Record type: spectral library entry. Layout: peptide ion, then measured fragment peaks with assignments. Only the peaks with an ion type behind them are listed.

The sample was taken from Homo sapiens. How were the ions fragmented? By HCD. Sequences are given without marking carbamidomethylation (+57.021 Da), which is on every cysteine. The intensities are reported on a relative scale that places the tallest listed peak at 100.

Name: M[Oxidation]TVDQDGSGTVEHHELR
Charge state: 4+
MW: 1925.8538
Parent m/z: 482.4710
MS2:
  110.072, 38 "imm H"
  173.129, 22 "internal TV-CO"
  175.120, 21 "y1+"
  183.113, 15 "internal TV-H2O"
  201.125, 17 "internal TV"
  249.090, 40 "b2+"
  267.112, 7 "internal EH"
  277.658, 15 "y4++"
  288.204, 50 "y2+"
  346.186, 41 "y5++"
  348.161, 26 "b3+"
  401.703, 8 "y6-H2O++"
  402.206, 8 "y6-H2O++ M+1"
  410.709, 22 "y6++"
  417.249, 23 "y3+"
  460.245, 47 "y7++"
  463.185, 37 "b4+"
  510.765, 30 "y8++"
  530.272, 38 "y9-H2O++"
  539.277, 100 "y9++"
  554.304, 60 "y4+"
  573.787, 16 "y10-H2O++"
  582.792, 42 "y10++"
  591.247, 16 "b5+"
  602.301, 23 "y11-H2O++"
  611.304, 44 "y11++"
  659.814, 17 "y12-H2O++"
  668.820, 18 "y12++"
  691.368, 46 "y5+"
  790.359, 7 "y14++"
  820.410, 39 "y6+"
END
Assignment confidence: secure

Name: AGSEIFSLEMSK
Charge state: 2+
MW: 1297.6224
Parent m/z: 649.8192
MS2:
  120.081, 9 "imm F"
  127.050, 6 "internal GS-H2O"
  129.066, 15 "b2+"
  129.102, 13 "y1-H2O+"
  130.086, 6 "y1-NH3+"
  145.061, 6 "internal GS"
  147.113, 16 "y1+"
  173.128, 6 "internal SL-CO"
  188.103, 5 "a3+"
  189.087, 17 "internal SE-CO"
  198.087, 22 "b3-H2O+"
  199.072, 19 "internal SE-H2O"
  201.123, 9 "internal SL"
  215.139, 12 "internal EI-CO"
  216.098, 28 "b3+"
  216.135, 7 "y2-H2O+"
  217.082, 32 "internal SE"
  233.165, 7 "internal IF-CO"
  234.145, 31 "y2+"
  235.109, 6 "internal FS"
  243.134, 14 "internal EI"
  256.093, 20 "internal GSE-H2O"
  261.159, 6 "internal IF"
  274.103, 11 "internal GSE"
  312.156, 10 "internal SEI-H2O"
  317.145, 10 "a4+"
  327.130, 54 "b4-H2O+"
  330.166, 25 "internal SEI"
  330.182, 12 "internal IFS-H2O"
  345.140, 32 "b4+"
  347.174, 5 "y3-H2O+"
  348.193, 7 "internal IFS"
  365.185, 47 "y3+"
  374.175, 4 "internal LEM"
  440.214, 10 "b5-H2O+"
  461.207, 7 "internal SLEM"
  476.217, 12 "y4-H2O+"
  477.235, 25 "internal SEIF"
  494.228, 33 "y4+"
  607.313, 20 "y5+"
  676.337, 4 "y6-H2O+"
  694.344, 61 "y6+"
  823.409, 7 "y7-H2O+"
  841.413, 100 "y7+"
  954.496, 31 "y8+"
  1083.546, 6 "y9+"
END
Assignment confidence: secure

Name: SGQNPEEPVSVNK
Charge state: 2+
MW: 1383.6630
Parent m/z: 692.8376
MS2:
  117.066, 2 "a2+"
  129.102, 7 "y1-H2O+"
  145.060, 10 "b2+"
  147.113, 2 "y1+"
  186.087, 3 "internal GQ"
  199.108, 2 "internal PE-CO"
  227.103, 4 "internal PE"
  243.109, 15 "internal QN"
  245.125, 2 "a3+"
  256.093, 2 "b3-NH3+"
  261.155, 20 "y2+"
  273.119, 21 "b3+"
  356.145, 12 "internal PEE"
  359.166, 8 "a4+"
  360.222, 3 "y3+"
  369.149, 3 "b4-H2O+"
  370.135, 16 "b4-NH3+"
  387.162, 26 "b4+"
  447.256, 20 "y4+"
  470.184, 3 "internal NPEE"
  499.761, 15 "y9++"
  552.265, 3 "internal PEEPV"
  556.783, 7 "y10++"
  596.231, 4 "b6-NH3+"
  611.807, 3 "y11-H2O++"
  643.377, 51 "y6+"
  684.323, 3 "prec-NH3++"
  724.283, 3 "b7-H2O+"
  725.276, 7 "b7-NH3+"
  742.299, 3 "b7+"
  772.423, 10 "y7+"
  901.457, 8 "y8+"
  998.515, 100 "y9+"
  1112.563, 19 "y10+"
END
Assignment confidence: secure

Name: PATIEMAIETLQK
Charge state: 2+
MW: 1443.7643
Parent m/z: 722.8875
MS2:
  129.102, 14 "y1-H2O+"
  130.086, 9 "y1-NH3+"
  141.102, 40 "a2+"
  147.113, 20 "y1+"
  157.133, 30 "internal AI-CO"
  169.097, 63 "b2+"
  185.128, 13 "internal AI"
  242.148, 13 "a3+"
  252.133, 33 "b3-H2O+"
  257.159, 12 "y2-H2O+"
  258.143, 17 "y2-NH3+"
  270.144, 72 "b3+"
  275.170, 11 "y2+"
  355.231, 21 "a4+"
  365.218, 24 "b4-H2O+"
  383.229, 18 "b4+"
  388.252, 13 "y3+"
  489.303, 33 "y4+"
  494.260, 8 "b5-H2O+"
  512.272, 26 "b5+"
  618.350, 28 "y5+"
  643.306, 10 "b6+"
  696.334, 10 "b7-H2O+"
  713.881, 26 "prec-H2O++"
  714.376, 31 "prec-NH3++"
  731.428, 31 "y6+"
  802.462, 47 "y7+"
  933.504, 54 "y8+"
  1039.510, 9 "b10-H2O+"
  1044.532, 12 "y9-H2O+"
  1062.546, 100 "y9+"
  1175.625, 34 "y10+"
  1276.679, 49 "y11+"
  1347.718, 16 "y12+"
END
Assignment confidence: secure

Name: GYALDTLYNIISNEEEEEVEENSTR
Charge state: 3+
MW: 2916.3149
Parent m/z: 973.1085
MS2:
  136.076, 19 "imm Y"
  175.119, 11 "y1+"
  193.097, 31 "a2+"
  200.139, 9 "internal NI-CO"
  202.082, 11 "internal SN"
  215.139, 6 "internal TL"
  221.092, 35 "b2+"
  228.134, 10 "internal NI"
  229.118, 8 "internal LD"
  231.097, 11 "internal EE-CO"
  241.082, 16 "internal EE-H2O"
  244.093, 11 "internal NE"
  259.093, 27 "internal EE"
  276.167, 9 "y2+"
  278.114, 20 "internal YN"
  292.129, 44 "b3+"
  312.155, 10 "internal LDT-H2O"
  330.166, 9 "internal LDT"
  331.124, 13 "internal SNE"
  363.199, 22 "y3+"
  370.124, 15 "internal EEE-H2O"
  388.135, 10 "internal EEE"
  391.198, 17 "internal LYN"
  405.212, 8 "b4+"
  460.169, 9 "internal SNEE"
  477.241, 30 "y4+"
  492.246, 9 "a5+"
  504.283, 10 "internal LYNI"
  520.242, 8 "b5+"
  603.280, 9 "b6-H2O+"
  606.284, 47 "y5+"
  621.288, 9 "b6+"
  716.366, 11 "b7-H2O+"
  717.316, 12 "y6-H2O+"
  718.306, 8 "y6-NH3+"
  734.372, 11 "b7+"
  735.326, 100 "y6+"
  834.394, 52 "y7+"
  945.425, 13 "y8-H2O+"
  963.437, 43 "y8+"
  1011.486, 7 "b9+"
  1074.473, 11 "y9-H2O+"
  1092.481, 41 "y9+"
  1124.560, 20 "b10+"
  1203.522, 10 "y10-H2O+"
  1221.522, 38 "y10+"
  1350.562, 24 "y11+"
  1680.675, 27 "y14+"
END
Assignment confidence: secure

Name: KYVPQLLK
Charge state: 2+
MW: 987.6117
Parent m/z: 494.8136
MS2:
  129.103, 67 "y1-H2O+"
  130.087, 11 "y1-NH3+"
  136.076, 12 "imm Y"
  147.113, 17 "y1+"
  226.120, 16 "internal PQ"
  235.144, 5 "internal YV-CO"
  260.197, 11 "y2+"
  263.139, 2 "internal YV"
  274.155, 6 "b2-H2O+"
  275.139, 14 "b2-NH3+"
  292.166, 6 "b2+"
  339.204, 25 "internal PQL"
  363.240, 5 "a3+"
  373.224, 9 "b3-H2O+"
  373.282, 11 "y3+"
  374.211, 4 "b3-NH3+"
  391.235, 15 "b3+"
  438.272, 5 "internal VPQL"
  452.287, 15 "internal PQLL"
  486.302, 25 "prec-NH3++"
  501.341, 4 "y4+"
  598.394, 100 "y5+"
  599.319, 2 "b5-NH3+"
  616.351, 10 "b5+"
  697.463, 41 "y6+"
  712.408, 5 "b6-NH3+"
  729.434, 14 "b6+"
  842.514, 7 "b7+"
  860.526, 55 "y7+"
END
Assignment confidence: secure